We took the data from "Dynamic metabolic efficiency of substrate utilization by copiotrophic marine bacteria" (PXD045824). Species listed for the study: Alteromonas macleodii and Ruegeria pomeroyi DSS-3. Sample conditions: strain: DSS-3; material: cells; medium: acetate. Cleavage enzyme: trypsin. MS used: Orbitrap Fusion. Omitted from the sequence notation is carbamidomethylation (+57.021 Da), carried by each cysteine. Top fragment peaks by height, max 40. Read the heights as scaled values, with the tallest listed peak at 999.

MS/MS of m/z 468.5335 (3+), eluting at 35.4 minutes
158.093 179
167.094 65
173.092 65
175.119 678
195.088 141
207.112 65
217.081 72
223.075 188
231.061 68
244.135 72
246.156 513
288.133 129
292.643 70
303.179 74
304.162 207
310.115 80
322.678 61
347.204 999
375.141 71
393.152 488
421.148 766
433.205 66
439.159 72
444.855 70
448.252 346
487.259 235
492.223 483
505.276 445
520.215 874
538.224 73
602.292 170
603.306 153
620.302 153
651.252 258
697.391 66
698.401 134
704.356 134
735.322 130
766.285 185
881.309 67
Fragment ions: y1 +R 175.119, y2 +A 246.156, y3 +T 347.204, y4 +T 448.252, y5 +G 505.276, y6 +D 620.302, y7 +D 735.322, b4 439.159, b5 +V 538.224, y1-NH3 158.093, y5-H2O 487.259, y5-H2O^2 244.135, y6-H2O 602.292, b4-H2O 421.148, b5-H2O 520.215, b6-H2O 651.252, b7-H2O 766.285, b8-H2O 881.309, a2 217.081, int. GH-CO 167.094, int. TA 173.092, int. GH 195.088, int. DD 231.061, int. DGH 310.115
Putative peptide: EDGHVMDDGTTAR 99%
Modified residues: none
Formula: C54H86N18O24S
Explained intensity: 73%
Bonds covered: 9 of 12
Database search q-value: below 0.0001
Source protein: Sarcosine oxidase, alpha subunit family (SPO1746, Q5LSM1)
Species: Ruegeria pomeroyi
Measured neutral mass: 1402.579 Da